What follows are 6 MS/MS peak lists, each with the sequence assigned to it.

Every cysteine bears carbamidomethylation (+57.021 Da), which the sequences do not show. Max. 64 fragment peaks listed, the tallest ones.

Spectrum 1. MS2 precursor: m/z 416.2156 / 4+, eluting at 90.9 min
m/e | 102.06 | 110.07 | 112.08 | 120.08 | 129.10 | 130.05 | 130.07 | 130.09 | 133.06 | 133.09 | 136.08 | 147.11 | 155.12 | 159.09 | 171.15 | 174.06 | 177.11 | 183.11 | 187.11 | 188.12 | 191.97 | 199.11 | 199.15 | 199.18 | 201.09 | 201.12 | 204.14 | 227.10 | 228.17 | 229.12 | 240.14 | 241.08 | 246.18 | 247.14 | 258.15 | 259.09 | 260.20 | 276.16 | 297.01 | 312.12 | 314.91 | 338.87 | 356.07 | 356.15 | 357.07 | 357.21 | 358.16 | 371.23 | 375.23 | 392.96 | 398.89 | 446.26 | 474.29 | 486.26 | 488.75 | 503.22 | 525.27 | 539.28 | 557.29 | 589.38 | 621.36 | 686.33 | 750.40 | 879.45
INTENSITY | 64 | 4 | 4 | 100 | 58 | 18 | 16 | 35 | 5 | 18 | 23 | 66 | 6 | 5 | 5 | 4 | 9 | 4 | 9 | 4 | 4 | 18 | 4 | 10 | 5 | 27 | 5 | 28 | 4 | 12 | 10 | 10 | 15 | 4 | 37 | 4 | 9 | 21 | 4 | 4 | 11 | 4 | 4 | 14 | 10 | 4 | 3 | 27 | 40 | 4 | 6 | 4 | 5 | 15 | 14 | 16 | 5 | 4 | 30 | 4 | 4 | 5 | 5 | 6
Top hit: KVEEAEPEEFVVEK
Posterior probability: 99%
PTMs: none | Chemical formula: C74H116N16O27 | Source protein: Chromobox protein homolog 3 (CBX3, Q13185) | Organism: Homo sapiens | Residues whose order the peaks leave open: K1-V2
Peak assignments: y1 at 147.11; y2 at 276.16; y3 at 375.23; y3 2+ at 188.12; y4 at 474.29; y5 at 621.36; y6 at 750.40; y7 at 879.45; y8 2+ at 488.75; b2 at 228.17; b3 at 357.21; b4 at 486.26; b5 at 557.29; b6 at 686.33; y1-H2O at 129.10; y1-NH3 at 130.09; y2-H2O at 258.15; y2-NH3 2+ at 130.07; b5-H2O at 539.28; internal-VV-CO at 171.15; internal-EP-CO at 199.11; internal-VV at 199.15; internal-EA at 201.09; internal-VE-CO at 201.12; internal-EP at 227.10; internal-VE at 229.12; internal-EE-H2O at 241.08; internal-FV at 247.14; internal-EE at 259.09; internal-EPE at 356.15; internal-VEE at 358.16; internal-PEEF at 503.22; immonium E at 102.06; immonium F at 120.08

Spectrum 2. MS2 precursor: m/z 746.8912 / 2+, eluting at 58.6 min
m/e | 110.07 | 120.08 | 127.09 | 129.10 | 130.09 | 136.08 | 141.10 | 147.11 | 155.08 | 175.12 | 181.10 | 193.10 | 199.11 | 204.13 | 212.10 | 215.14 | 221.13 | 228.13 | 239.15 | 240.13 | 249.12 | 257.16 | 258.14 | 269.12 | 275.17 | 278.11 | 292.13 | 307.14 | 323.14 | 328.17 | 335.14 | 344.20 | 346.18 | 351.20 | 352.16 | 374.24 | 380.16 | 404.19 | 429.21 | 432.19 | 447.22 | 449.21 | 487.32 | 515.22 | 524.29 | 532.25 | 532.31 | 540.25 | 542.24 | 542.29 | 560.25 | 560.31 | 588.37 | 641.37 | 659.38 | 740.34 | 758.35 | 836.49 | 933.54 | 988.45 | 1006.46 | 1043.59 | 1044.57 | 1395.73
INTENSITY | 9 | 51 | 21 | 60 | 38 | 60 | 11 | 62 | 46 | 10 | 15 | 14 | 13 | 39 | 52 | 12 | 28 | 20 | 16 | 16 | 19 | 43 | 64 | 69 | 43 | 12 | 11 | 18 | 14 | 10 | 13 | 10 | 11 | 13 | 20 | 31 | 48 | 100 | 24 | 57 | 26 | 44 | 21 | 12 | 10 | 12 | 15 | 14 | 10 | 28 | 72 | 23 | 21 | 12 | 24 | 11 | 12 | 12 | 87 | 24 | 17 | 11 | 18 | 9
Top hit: PGGGYQPTFTLVQK
Posterior probability: 99%
PTMs: none | Chemical formula: C69H105N17O20 | Source protein: Glutathione peroxidase 2 (GPX2, P18283) | Organism: Homo sapiens | Residues whose order the peaks leave open: none
Peak assignments: y1 at 147.11; y2 at 275.17; y3 at 374.24; y4 at 487.32; y5 at 588.37; y7 at 836.49; y8 at 933.54; y13 at 1395.73; b2 at 155.08; b3 at 212.10; b4 at 269.12; b5 at 432.19; b6 at 560.25; b8 at 758.35; b10 at 1006.46; y1-H2O at 129.10; y1-NH3 at 130.09; y2-H2O at 257.16; y2-NH3 at 258.14; y9-H2O at 1043.59; y9-NH3 at 1044.57; b6-H2O at 542.24; b8-H2O at 740.34; b10-H2O at 988.45; a2 at 127.09; a5 at 404.19; a6 at 532.25; internal-PT-H2O at 181.10; internal-PT at 199.11; internal-TL at 215.14; internal-TF-CO at 221.13; internal-VQ at 228.13; internal-TF at 249.12; internal-GGY at 278.11; internal-YQ at 292.13; internal-PTF-H2O at 328.17; internal-GGGY at 335.14; internal-PTF at 346.18; internal-PTFT at 447.22; internal-PTFTL at 560.31; internal-PTFTLV at 659.38; immonium F at 120.08; immonium Y at 136.08

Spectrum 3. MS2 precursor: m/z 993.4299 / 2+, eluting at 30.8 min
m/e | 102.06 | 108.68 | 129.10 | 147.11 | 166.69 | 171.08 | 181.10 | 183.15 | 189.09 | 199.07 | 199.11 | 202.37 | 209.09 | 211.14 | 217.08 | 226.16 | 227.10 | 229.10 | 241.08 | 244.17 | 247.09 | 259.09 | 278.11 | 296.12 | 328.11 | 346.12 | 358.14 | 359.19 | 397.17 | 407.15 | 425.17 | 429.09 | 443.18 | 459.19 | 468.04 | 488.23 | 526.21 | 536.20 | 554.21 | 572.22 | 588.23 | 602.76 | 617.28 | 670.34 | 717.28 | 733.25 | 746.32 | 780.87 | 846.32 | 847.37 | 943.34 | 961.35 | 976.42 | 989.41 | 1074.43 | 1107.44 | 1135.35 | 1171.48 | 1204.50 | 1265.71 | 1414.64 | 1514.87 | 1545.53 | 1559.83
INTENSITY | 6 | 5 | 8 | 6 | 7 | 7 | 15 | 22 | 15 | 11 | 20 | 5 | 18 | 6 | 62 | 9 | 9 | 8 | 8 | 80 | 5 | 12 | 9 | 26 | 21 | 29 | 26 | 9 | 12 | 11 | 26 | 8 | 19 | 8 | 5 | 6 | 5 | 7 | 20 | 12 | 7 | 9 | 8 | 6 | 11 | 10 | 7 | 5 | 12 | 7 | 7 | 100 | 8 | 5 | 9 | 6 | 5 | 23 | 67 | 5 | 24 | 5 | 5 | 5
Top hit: EPSEEPLPMETEEEDPK
Posterior probability: 99%
PTMs: none | Chemical formula: C83H128N18O36S | Source protein: Transcription elongation regulator 1 (TCERG1, O14776) | Organism: Homo sapiens | Residues whose order the peaks leave open: E1-P2, S3-E4, P6-L7, P8-M9
Peak assignments: y1 at 147.11; y2 at 244.17; y3 at 359.19; y4 at 488.23; y5 at 617.28; y6 at 746.32; y7 at 847.37; y8 at 976.42; y10 at 1204.50; y10 2+ at 602.76; y12 at 1414.64; b2 at 227.10; b4 at 443.18; b5 at 572.22; y1-H2O at 129.10; y2-H2O at 226.16; b2-H2O at 209.09; b3-H2O at 296.12; b4-H2O at 425.17; b5-H2O at 554.21; a1 at 102.06; a2 at 199.11; internal-PL-CO at 183.15; internal-SE-CO at 189.09; internal-SE-H2O at 199.07; internal-PL at 211.14; internal-SE at 217.08; internal-PM at 229.10; internal-EE-H2O at 241.08; internal-EE at 259.09; internal-SEE-H2O at 328.11; internal-SEE at 346.12; internal-PME at 358.14; internal-PMET at 459.19; internal-PMETE at 588.23; internal-PMETEE at 717.28

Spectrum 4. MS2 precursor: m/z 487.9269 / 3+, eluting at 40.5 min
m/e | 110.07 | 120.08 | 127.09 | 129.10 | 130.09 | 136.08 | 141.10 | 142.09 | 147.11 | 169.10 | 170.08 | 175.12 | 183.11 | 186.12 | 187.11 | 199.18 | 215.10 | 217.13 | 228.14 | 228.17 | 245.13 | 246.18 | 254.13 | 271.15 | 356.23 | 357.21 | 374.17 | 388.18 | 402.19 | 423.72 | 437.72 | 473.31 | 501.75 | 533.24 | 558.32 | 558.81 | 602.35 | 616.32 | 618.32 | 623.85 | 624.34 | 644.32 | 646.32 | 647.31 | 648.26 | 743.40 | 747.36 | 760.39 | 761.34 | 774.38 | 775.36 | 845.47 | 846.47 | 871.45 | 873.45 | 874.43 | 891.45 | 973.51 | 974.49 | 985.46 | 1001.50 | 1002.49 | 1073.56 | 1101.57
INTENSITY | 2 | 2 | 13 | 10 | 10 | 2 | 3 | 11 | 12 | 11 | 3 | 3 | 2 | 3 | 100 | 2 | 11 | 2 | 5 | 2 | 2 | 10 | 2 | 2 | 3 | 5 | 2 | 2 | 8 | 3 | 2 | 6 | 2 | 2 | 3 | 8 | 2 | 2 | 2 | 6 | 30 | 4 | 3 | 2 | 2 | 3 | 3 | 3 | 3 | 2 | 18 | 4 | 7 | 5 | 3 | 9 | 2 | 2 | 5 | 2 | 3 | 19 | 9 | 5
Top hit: DVMNRPFQ(deam)VQVK
Posterior probability: 90%
PTMs: deamidation on Q8 | Chemical formula: C64H104N18O19S | Source protein: Bile acid-CoA:amino acid N-acyltransferase (BAAT, Q14032) | Organism: Homo sapiens | Residues whose order the peaks leave open: D1-V2, N4-F7, V9-Q10
Peak assignments: y1 at 147.11; y2 at 246.18; y4 at 473.31; y5 at 602.35; y9 2+ at 558.81; y10 2+ at 624.34; b2 at 215.10; y1-H2O at 129.10; y1-NH3 at 130.09; y2-H2O at 228.17; y3-H2O at 356.23; y3-NH3 at 357.21; a2 at 187.11; internal-PF-CO at 217.13; internal-VQ at 228.14; internal-PF at 245.13; internal-NR at 271.15; internal-PFQ(deam) at 374.17; internal-MNR at 402.19; immonium F at 120.08

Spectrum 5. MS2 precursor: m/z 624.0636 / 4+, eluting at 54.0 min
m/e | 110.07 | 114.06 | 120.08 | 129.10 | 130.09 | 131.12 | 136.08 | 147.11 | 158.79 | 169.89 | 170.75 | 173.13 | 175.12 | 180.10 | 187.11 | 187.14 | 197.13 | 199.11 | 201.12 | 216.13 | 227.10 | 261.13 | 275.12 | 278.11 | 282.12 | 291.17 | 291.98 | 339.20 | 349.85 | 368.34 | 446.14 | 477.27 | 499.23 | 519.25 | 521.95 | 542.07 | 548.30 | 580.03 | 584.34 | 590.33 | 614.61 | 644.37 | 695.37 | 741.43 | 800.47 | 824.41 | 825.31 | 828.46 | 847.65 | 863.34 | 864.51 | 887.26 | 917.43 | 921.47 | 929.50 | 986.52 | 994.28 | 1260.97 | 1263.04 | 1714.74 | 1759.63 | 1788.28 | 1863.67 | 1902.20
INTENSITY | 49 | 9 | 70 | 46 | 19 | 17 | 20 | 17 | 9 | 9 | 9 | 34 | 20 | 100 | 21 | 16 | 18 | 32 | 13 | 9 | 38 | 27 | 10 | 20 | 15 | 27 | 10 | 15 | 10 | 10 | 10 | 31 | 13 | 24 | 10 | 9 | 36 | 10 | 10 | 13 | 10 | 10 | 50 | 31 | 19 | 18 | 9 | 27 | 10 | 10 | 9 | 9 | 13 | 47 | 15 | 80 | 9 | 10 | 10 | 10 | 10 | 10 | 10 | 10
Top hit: DVFHNHGIHATTIQPEFASVGSK via the M+1 peak
Posterior probability: 90%
PTMs: none | Chemical formula: C111H166N32O34 | Source protein: Proton-coupled zinc antiporter SLC30A1 (SLC30A1, Q9Y6M5) | Organism: Homo sapiens | Residues whose order the peaks leave open: D1-H4, N5-Q14, S19-V20, G21-S22
Peak assignments: y1 at 147.11; y3 at 291.17; y5 at 477.27; y6 at 548.30; y7 at 695.37; y8 at 824.41; y9 at 921.47; b4 at 499.23; y1-H2O at 129.10; y1-NH3 at 130.09; y2-H2O at 216.13; a2 at 187.11; internal-IQP at 339.20; immonium H at 110.07; immonium F at 120.08

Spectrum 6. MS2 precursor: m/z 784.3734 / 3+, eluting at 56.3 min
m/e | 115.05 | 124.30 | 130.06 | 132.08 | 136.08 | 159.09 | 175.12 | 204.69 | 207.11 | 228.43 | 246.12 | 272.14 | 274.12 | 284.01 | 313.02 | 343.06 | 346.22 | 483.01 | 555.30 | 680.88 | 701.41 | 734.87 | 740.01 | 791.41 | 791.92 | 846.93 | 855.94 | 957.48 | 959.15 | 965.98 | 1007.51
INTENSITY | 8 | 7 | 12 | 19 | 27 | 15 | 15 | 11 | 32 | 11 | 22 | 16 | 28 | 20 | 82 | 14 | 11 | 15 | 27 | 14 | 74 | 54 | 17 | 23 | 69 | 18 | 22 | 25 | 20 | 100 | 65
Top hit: SWM(ox)GYELPFDRHDWIINR
Posterior probability: 90%
PTMs: oxidation on M3 | Chemical formula: C108H151N29O29S | Source protein: Holocytochrome c-type synthase (HCCS, P53701) | Organism: Homo sapiens | Residues whose order the peaks leave open: S1-W2, G4-Y5, P8-D10, R11-D13, W14-N17
Peak assignments: y1 at 175.12; y5 at 701.41; y8 2+ at 555.30; y11 2+ at 734.87; y12 2+ at 791.41; y13 2+ at 855.94; y15 2+ at 965.98; b2 at 274.12; y2-NH3 at 272.14; y13-H2O 2+ at 846.93; a2 at 246.12; immonium Y at 136.08; immonium W at 159.09

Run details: Sample: Homo sapiens. Proteins were proteolysed with trypsin. These are HCD spectra.